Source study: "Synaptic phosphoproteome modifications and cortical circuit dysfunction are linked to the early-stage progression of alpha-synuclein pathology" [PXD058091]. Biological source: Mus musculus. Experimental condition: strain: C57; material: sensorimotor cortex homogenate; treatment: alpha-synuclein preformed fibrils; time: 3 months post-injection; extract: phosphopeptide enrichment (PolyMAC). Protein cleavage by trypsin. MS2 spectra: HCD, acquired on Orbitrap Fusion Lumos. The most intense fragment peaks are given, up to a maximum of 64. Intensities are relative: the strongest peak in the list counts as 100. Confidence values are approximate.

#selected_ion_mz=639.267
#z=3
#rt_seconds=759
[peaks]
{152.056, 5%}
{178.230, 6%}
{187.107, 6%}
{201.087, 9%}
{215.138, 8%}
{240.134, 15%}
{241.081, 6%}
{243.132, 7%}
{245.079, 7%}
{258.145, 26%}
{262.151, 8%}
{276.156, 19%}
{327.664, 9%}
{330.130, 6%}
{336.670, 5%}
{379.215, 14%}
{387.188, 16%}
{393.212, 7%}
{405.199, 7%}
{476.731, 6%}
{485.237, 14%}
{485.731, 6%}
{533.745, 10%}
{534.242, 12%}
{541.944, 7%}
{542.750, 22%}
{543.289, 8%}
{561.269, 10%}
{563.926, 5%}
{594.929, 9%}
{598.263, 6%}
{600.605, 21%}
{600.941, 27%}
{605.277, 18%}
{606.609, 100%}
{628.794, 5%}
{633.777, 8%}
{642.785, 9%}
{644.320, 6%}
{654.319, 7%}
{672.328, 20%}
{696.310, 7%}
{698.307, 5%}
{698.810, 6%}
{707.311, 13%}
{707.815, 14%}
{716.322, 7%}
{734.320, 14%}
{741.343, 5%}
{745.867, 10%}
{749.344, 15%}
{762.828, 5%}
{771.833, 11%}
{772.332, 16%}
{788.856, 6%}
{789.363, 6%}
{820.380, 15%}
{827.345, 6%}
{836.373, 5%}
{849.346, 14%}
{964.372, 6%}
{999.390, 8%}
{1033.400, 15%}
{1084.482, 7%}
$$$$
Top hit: EREKEIS[Phospho]DDEAEEEK
Confidence: confident, 99%
Molecular formula: C73H119N20O38P | Explained intensity: 60% | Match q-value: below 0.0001 | Observed mass: 1914.779 Da
Assigned peaks: {"y2": 276.156, "y3": 405.199, "y4": 534.242, "y5": 605.277, "y6": 734.320, "y7": 849.346, "y8": 964.372, "b4": 543.289, "b5": 672.328, "b5++": 336.670, "b6++": 393.212, "y2-H2O": 258.145, "y3-H2O": 387.188, "y9-H3PO4": 1033.400, "b5-H2O": 654.319, "b5-H2O++": 327.664, "b8-H3PO4++": 485.237, "b9-H3PO4": 1084.482, "b9-H3PO4++": 542.750, "b11-H3PO4++": 642.785, "b12-H3PO4++": 707.311, "b13-H3PO4++": 771.833, "prec-H3PO4+++": 606.609, "int(EA)": 201.087, "int(EI-CO)": 215.138, "int(EI)": 243.132, "int(DE)": 245.079, "int(EAE)": 330.130, "b12-H3PO4++ isotope": 707.815, "b13-H3PO4++ isotope": 772.332}